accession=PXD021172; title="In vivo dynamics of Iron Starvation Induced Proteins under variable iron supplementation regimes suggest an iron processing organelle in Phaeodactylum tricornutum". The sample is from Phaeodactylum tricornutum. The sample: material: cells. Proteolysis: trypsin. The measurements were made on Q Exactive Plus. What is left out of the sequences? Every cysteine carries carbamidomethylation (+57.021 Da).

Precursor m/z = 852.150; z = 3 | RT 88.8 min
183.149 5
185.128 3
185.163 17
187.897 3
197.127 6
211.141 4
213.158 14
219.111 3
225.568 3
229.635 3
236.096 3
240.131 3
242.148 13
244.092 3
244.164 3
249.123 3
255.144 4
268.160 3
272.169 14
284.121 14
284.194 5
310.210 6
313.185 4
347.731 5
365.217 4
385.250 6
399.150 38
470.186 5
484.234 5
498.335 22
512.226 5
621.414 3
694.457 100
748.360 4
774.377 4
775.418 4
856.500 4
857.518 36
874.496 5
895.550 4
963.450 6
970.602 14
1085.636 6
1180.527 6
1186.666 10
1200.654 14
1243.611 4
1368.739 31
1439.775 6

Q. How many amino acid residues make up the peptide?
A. Residues: 23.

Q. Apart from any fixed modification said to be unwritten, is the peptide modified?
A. No.

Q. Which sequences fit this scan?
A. VLFTTLQALQAPADDLYPVLLPR
Confidence: near certain, 99%

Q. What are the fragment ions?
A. 183.149 int(LP-CO), 185.128 int(AL), 185.163 a_2, 197.127 int(PV), 211.141 int(LP), 213.158 b_2, 240.131 int(APA), 242.148 int(LQ), 249.123 int(FT), 255.144 y_2-NH3, 272.169 y_2, 284.121 int(PAD), 310.210 int(PVL), 313.185 int(LQA), 347.731 y_6^2, 385.250 y_3, 399.150 int(PADD), 498.335 y_4, 694.457 y_6, 775.418 y_14-H2O^2, 857.518 y_7, 874.496 b_8, 970.602 y_8, 1085.636 y_9, 1186.666 b_11, 1200.654 y_10, 1368.739 y_12, 1439.775 y_13

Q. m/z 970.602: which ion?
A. m/z 970.602 is labelled y_8, which refers to the last 8 residues (LYPVLLPR), charge 1+.

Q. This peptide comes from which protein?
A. Uncharacterized protein (PHATRDRAFT_50441, B7GE47), residues 340 to 362.